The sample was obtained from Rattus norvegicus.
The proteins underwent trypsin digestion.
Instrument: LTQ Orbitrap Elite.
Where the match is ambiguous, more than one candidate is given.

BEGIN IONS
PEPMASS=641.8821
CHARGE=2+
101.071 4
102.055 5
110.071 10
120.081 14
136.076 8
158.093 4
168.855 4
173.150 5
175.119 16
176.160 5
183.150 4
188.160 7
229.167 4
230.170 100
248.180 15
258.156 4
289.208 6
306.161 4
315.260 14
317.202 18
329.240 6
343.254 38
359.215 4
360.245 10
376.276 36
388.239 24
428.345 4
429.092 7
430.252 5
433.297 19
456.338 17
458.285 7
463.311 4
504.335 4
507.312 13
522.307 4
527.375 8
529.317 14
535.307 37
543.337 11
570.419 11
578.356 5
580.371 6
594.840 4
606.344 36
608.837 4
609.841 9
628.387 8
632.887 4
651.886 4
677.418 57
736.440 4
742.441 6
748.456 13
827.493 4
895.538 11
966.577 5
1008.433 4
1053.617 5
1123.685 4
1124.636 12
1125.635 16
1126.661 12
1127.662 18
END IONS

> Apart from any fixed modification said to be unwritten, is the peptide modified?
The answer is yes: a TMT 6/10/11-plex tag on the N-terminus and a TMT 6/10/11-plex tag on K8.

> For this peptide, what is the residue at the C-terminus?
Lysine [K].

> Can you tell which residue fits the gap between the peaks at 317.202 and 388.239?
The interval measures 71.037 and matches alanine (A), residue mass 71.037.

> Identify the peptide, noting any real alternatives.
[TMT6plex]-SAFAPFGK[TMT6plex] [99%]

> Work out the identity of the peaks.
F immonium (120.081), cleaved tag (230.170), a1 (289.208), b1 (317.202), a2 (360.245), y1 (376.276), b2 (388.239), y2 (433.297), a3 (507.312), b3 (535.307), y3 (580.371), b4 (606.344), y4 (677.418), y5 (748.456)

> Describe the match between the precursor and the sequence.
The calculated value is m/z 641.8816, and the resulting error is +0.7 ppm.

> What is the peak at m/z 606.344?
The ion observed at m/z 606.344 is b4. It represents the first 4 residues (SAFA), charge 1+.

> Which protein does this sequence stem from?
Nucleolysin TIAR (Tial1, A0A9K3Y710), residues 132 to 139.